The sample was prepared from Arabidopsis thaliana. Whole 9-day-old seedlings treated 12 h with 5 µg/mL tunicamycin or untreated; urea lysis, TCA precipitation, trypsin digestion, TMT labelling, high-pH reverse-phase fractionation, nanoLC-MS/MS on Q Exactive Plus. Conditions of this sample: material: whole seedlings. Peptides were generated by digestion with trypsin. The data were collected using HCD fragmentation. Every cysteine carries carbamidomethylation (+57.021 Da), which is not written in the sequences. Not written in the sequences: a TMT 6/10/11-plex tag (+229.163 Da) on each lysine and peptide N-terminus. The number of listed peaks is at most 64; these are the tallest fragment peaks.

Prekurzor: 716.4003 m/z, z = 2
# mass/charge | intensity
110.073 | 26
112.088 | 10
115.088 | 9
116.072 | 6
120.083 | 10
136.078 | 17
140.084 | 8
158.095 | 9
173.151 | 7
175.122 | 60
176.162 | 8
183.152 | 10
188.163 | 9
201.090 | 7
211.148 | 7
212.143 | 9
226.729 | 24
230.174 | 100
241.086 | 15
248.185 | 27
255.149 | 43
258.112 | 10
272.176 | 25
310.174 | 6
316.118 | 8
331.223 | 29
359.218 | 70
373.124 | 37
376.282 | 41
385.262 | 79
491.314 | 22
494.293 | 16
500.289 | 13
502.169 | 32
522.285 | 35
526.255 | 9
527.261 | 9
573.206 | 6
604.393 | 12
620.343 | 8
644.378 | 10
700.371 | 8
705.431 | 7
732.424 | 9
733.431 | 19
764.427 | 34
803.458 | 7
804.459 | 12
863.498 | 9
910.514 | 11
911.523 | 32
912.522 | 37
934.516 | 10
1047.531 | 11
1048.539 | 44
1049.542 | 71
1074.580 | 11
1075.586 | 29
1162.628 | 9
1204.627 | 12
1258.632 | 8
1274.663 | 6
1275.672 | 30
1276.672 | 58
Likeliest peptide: EYPIAEDLPR
Conf.: 99%
Elemental formula: C62[13C]4H103N14[15N]O20 | Precursor error: +17.6 ppm | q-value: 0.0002 | Neutral mass: 1430.786 Da | Order not fixed by the main ion series: P3-I4
Annotation:
ion	m/z
y1	175.122
y2	272.176
y3	385.262
y4	500.289
y6	700.371
y8	910.514
b1	359.218
b2	522.285
b4	732.424
b5	803.458
b7	1047.531
y1-NH3	158.095
y2-NH3	255.149
a1	331.223
a2	494.293
internal AED	316.118
internal PIAED	526.255
R-NH3 immonium	112.088
Y immonium	136.078
cleaved tag	230.174